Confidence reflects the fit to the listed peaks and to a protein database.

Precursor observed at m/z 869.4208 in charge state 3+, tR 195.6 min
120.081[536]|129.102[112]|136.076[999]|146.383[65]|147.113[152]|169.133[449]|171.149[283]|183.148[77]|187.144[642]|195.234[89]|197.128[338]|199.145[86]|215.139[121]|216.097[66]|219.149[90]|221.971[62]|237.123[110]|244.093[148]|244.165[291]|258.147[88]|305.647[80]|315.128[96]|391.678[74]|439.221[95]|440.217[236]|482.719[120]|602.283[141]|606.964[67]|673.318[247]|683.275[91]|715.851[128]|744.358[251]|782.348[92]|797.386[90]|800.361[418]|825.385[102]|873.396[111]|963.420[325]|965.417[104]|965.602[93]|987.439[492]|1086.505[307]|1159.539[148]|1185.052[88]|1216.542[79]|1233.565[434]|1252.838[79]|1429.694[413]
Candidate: TIPLGGDC(cam)TVYPVFVNEAAYYEK
Match confidence: very strong
Other contenders: n/a
PTMs: carbamidomethylation on C8
Calculated monoisotopic mass: 2605.2410 Da
Precursor mass error: -0.2 ppm
Bond coverage: 11 of 22
Source protein: Aspartoacylase (ASPA, P45381)
Residues: 269-291
Organism: Homo sapiens
Peak labels: 120.081 [immonium F]; 129.102 [y1-H2O+]; 136.076 [immonium Y]; 147.113 [y1+]; 187.144 [a2+]; 197.128 [b2-H2O+]; 215.139 [b2+]; 216.097 [internal-NE-CO]; 244.093 [internal-NE]; 258.147 [y2-H2O+]; 315.128 [internal-NEA]; 439.221 [y3+]; 602.283 [y4+]; 673.318 [y5+]; 744.358 [y6+]; 873.396 [y7+]; 987.439 [y8+]; 1086.505 [y9+]; 1159.539 [b11-H2O+]; 1216.542 [y10-NH3+]; 1233.565 [y10+]; 1429.694 [y12+]

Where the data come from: The sample was taken from Homo sapiens. Sample conditions: method: Q Exactive, LC-MS/MS. The peptides result from digestion with trypsin. Fragmented using HCD.